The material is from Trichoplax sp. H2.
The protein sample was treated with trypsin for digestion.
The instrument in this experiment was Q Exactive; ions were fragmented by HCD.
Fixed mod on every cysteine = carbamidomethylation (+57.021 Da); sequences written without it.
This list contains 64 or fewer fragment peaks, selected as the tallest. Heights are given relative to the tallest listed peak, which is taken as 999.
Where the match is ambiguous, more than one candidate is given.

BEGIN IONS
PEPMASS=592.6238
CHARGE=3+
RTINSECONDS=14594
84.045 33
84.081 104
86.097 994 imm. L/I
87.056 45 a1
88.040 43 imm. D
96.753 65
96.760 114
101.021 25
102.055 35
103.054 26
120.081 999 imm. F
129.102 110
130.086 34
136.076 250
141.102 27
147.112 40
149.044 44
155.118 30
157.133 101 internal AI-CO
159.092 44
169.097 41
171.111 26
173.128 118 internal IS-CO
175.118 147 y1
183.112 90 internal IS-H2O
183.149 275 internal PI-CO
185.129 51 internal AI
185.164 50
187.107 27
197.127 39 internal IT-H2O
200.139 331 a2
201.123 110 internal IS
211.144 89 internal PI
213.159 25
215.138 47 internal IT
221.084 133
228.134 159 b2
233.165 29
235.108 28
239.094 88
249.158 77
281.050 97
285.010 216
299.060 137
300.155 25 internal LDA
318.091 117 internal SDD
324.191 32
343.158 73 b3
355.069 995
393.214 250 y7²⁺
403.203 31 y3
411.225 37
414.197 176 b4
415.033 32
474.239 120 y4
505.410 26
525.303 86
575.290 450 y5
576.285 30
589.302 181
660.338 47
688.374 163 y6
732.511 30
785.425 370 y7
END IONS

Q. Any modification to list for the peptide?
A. No.

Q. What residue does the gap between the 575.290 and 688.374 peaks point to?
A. Taking the difference yields 113.084, in agreement with leucine or isoleucine (L/I), residue mass 113.084.

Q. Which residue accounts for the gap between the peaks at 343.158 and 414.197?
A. Delta = 71.039; match: alanine (A) (residue mass 71.037).

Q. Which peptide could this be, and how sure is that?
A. NLDAISDDFPITANNR [0.99]

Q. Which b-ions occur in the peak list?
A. b2, b3 and b4.

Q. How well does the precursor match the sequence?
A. Taking 592.6235 as the calculated m/z, the error equals +0.6 ppm.

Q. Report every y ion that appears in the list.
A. y1, y3, y4, y5, y6 and y7.

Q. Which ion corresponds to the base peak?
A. The peak at m/z 120.081 is assigned to imm. F, which represents the immonium ion of phenylalanine.